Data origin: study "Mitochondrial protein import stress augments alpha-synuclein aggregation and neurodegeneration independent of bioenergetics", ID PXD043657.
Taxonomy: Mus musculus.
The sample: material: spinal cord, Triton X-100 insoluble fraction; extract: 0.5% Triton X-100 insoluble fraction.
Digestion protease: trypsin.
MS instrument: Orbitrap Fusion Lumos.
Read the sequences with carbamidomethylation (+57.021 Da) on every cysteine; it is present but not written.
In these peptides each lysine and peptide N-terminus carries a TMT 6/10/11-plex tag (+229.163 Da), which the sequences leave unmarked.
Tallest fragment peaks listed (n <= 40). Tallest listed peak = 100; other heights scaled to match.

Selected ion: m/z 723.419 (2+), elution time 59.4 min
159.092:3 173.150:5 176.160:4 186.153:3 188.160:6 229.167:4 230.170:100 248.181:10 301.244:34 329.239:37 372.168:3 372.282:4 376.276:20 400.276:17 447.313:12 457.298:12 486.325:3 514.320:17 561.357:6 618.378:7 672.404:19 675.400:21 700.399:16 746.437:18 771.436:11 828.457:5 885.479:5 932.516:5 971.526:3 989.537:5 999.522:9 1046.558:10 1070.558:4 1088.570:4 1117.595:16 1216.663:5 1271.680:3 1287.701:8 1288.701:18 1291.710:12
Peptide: VAGGWAGGNAK - 0.99
Mods: only the fixed ones
Chemical formula: C59[13C]8H106N16[15N]2O17
Calculated mass: 1444.8192 Da
Cleavages seen: 10 of 10
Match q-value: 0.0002
Protein: Dihydropteridine reductase (Qdpr, Q8BVI4)
Protein positions: 83-93
Precursor neutral mass: 1444.823 Da
Fragment annotation: 159.092 = imm W, 230.170 = intact tag, 301.244 = a1, 329.239 = b1, 372.168 = AGGW internal, 372.282 = a2, 376.276 = y1, 400.276 = b2, 447.313 = y2, 457.298 = b3, 486.325 = a4, 514.320 = b4, 561.357 = y3, 618.378 = y4, 672.404 = a5, 675.400 = y5, 700.399 = b5, 746.437 = y6, 771.436 = b6, 828.457 = b7, 885.479 = b8, 932.516 = y7, 971.526 = a9, 989.537 = y8, 999.522 = b9, 1046.558 = y9, 1070.558 = b10, 1117.595 = y10